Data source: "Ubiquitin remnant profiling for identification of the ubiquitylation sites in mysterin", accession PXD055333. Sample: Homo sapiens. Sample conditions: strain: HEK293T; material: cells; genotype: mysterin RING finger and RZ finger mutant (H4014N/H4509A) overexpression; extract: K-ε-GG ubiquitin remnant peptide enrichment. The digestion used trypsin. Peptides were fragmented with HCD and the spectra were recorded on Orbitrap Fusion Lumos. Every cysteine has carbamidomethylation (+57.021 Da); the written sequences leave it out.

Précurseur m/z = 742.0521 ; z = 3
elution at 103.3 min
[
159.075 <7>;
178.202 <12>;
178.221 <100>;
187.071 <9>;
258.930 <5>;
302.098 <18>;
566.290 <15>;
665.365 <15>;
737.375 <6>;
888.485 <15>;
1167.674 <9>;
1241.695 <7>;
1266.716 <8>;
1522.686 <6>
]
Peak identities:
y5	566.290
y6	665.365
y9	1167.674
y10	1266.716
y15++	888.485
b2	187.071
b3	302.098
a2	159.075
Rank 1: GEDFPANNIVK[GG]FLVGFTNK
Certainty: fairly high
Molecular formula: C102H154N26O30 | Bond coverage: 7 of 18 | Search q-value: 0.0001 | From protein: Translocon-associated protein subunit alpha (SSR1, P43307) | Protein's organism: Homo sapiens | Precursor neutral mass: 2223.134 Da